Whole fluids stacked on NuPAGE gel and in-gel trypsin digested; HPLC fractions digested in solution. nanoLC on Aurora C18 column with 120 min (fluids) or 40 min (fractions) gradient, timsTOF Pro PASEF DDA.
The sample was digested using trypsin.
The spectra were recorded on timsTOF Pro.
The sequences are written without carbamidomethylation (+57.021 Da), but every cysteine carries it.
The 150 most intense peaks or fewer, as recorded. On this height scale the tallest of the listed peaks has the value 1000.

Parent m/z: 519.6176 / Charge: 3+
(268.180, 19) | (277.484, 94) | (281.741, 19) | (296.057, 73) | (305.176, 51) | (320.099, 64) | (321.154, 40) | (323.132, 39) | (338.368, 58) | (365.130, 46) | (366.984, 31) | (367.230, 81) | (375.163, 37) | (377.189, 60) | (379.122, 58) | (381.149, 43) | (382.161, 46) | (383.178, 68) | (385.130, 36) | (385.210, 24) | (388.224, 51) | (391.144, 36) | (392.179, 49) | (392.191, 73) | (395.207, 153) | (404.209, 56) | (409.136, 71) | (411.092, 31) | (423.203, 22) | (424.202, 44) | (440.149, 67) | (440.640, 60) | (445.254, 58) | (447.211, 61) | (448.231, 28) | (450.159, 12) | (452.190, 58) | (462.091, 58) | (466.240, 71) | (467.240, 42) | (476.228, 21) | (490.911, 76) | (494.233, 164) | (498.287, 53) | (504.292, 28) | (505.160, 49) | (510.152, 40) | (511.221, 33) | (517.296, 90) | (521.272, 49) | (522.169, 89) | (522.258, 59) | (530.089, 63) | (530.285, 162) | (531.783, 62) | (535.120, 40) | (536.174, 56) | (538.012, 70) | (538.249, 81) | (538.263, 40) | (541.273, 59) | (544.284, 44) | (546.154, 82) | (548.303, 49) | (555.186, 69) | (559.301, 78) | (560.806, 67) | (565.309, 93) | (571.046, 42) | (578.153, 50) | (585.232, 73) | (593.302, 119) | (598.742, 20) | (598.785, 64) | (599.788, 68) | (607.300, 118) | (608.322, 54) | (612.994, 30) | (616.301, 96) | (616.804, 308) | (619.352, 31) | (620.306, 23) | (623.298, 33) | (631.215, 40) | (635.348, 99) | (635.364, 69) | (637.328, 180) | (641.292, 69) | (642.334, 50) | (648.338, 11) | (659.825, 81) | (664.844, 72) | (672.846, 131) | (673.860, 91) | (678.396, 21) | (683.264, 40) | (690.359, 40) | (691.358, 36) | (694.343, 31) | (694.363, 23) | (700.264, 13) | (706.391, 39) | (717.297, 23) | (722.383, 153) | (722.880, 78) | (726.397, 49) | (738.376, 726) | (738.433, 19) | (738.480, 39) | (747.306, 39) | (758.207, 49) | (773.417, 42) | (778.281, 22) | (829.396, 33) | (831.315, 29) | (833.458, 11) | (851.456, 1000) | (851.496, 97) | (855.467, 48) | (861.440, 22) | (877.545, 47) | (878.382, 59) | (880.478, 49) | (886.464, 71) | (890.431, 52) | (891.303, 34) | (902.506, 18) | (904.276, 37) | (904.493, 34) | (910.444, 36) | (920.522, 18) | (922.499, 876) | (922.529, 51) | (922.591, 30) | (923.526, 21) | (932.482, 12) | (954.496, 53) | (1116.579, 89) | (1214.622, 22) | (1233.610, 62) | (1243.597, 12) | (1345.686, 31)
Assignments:
y4+: 538.263
y5+ +V: 637.328
y6+ +T: 738.376
y7+ +I: 851.456
y8+ +A: 922.499
y9++ +H: 530.285
y10+ +G: 1116.579
y11++ +D: 616.301
y12++ +I: 672.846
y13++ +V: 722.383
b5+: 498.287
b6+ +H: 635.348
b7+ +A: 706.391
b9+ +IT: 920.522
y5-NH3+: 620.306
y7-H2O+: 833.458
y8-H2O+: 904.493
y9-H2O++: 521.272
y11-H2O++: 607.300
b9-H2O+: 902.506
a7+: 678.396
int(DGHA): 381.149
int(VIDG): 385.210
y13++ M+1: 722.880
Putative peptide: LVIDGHAITVFSER
Posterior probability: 99%
Chemical formula: C70H113N19O21
Calculated mass: 1555.8358 Da
Intensity explained: 39%
Cleavages seen: 10 of 13
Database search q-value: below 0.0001
Neutral mass: 1555.831 Da